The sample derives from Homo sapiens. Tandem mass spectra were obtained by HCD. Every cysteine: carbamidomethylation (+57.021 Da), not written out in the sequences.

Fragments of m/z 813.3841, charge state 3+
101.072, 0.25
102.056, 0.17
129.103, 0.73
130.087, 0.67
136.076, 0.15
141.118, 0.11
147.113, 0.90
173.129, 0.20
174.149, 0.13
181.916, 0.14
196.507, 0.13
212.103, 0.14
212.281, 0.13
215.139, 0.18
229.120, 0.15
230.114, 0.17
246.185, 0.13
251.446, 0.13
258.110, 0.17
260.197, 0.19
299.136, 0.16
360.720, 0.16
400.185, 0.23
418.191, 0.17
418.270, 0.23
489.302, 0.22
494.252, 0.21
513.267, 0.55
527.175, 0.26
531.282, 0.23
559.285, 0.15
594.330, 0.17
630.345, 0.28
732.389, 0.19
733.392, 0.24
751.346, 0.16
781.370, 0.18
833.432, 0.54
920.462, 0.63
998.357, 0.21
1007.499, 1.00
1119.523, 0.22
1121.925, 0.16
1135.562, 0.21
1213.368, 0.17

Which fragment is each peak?
147.113 [y1 +K] | 260.197 [y2 +I] | 418.270 [y4 +SA] | 489.302 [y5 +A] | 732.389 [y7 +DQ] | 833.432 [y8 +T] | 920.462 [y9 +S] | 1007.499 [y10 +S] | 1135.562 [y11 +Q] | 418.191 [b4] | 531.282 [b5 +L] | 630.345 [b6 +V] | 129.103 [y1-H2O] | 130.087 [y1-NH3] | 559.285 [y11-H2O^2] | 299.136 [b3-H2O] | 400.185 [b4-H2O] | 513.267 [b5-H2O] | 212.103 [internal-TQ-H2O] | 215.139 [internal-TL] | 229.120 [internal-VE] | 230.114 [internal-TQ] | 258.110 [internal-EQ] | 101.072 [immonium Q] | 102.056 [immonium E]

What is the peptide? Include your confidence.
{"STQTLVEGENDEQSSTDQASAIK": "99%"}

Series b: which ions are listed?
b4, b5 and b6.

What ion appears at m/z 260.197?
The ion observed at m/z 260.197 is y2. It represents the last 2 residues (IK), charge 1+.

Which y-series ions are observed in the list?
y1, y2, y4, y5, y7, y8, y9, y10 and y11.